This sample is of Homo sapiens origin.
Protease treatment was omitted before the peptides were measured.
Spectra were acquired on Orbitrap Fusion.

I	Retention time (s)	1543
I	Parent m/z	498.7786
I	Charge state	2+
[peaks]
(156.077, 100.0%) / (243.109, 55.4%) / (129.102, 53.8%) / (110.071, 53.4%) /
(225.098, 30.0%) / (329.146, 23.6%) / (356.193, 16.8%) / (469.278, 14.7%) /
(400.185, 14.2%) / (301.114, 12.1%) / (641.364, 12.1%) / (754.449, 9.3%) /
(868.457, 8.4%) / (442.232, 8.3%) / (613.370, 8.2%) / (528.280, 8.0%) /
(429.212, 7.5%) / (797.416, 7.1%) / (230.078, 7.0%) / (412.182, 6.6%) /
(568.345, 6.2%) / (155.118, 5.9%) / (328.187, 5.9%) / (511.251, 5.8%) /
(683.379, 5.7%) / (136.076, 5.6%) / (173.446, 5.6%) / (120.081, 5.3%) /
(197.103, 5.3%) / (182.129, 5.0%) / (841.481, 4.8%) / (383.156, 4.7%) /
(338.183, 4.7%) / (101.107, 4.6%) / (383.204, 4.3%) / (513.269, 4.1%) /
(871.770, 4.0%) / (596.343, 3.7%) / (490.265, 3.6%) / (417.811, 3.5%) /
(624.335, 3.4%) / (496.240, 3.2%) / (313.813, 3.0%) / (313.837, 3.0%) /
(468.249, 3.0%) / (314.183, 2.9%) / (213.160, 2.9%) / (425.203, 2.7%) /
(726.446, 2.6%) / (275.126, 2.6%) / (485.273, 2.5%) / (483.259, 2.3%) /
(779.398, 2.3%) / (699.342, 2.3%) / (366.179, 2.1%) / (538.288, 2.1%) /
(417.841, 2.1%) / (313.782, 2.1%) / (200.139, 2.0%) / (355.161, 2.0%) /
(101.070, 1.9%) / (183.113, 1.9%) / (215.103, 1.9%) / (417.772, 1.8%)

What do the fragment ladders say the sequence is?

A precursor at m/z 498.7786 with charge 2+ means a neutral mass of 995.543 Da.

y series, read from the C-terminus, starting from water plus a proton (19.018):
y1 156.077: +137.059 = H
y2 243.109: +87.032 = S
y3 356.193: +113.084 = L/I
y4 469.278: +113.085 = L/I
y5 568.345: +99.067 = V
y6 683.379: +115.034 = D
y7 797.416: +114.037 = N
y8 868.457: +71.041 = A
From the final y ion to the whole peptide (MH+): 128.09 = K

b-ion ladder, read starting at the N-terminus, from a single proton (1.007):
b2 200.139: +199.132 = tentatively A + K, order unknown
b3 314.183: +114.044 = N
b4 429.212: +115.029 = D
b5 528.280: +99.068 = V
b6 641.364: +113.084 = L/I
b7 754.449: +113.085 = L/I
b8 841.481: +87.032 = S
From the last b ion to the whole peptide (MH+ - H2O): 137.06 = H

With a calculated mass of 995.540 Da, KANDVLLSH is the matched peptide. Caveat: nothing in these steps tells L from I.

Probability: 99%
Labelled peaks:
y1: 156.08
y2: 243.11
y3: 356.19
y4: 469.28
y5: 568.35
y6: 683.38
y7: 797.42
y8: 868.46
b2: 200.14
b3: 314.18
b4: 429.21
b5: 528.28
b6: 641.36
b7: 754.45
b8: 841.48
y2-H2O: 225.10
y3-H2O: 338.18
y7-H2O: 779.40
b2-H2O: 182.13
b2-NH3: 183.11
b4-NH3: 412.18
b5-NH3: 511.25
b6-NH3: 624.34
a1: 101.11
a6: 613.37
precursor-NH3^2+: 490.27
internal VL: 213.16
internal DV: 215.10
internal ND: 230.08
internal AND: 301.11
internal DVL: 328.19
internal NDV: 329.15
internal ANDV: 400.19
internal NDVL: 442.23
imm H: 110.07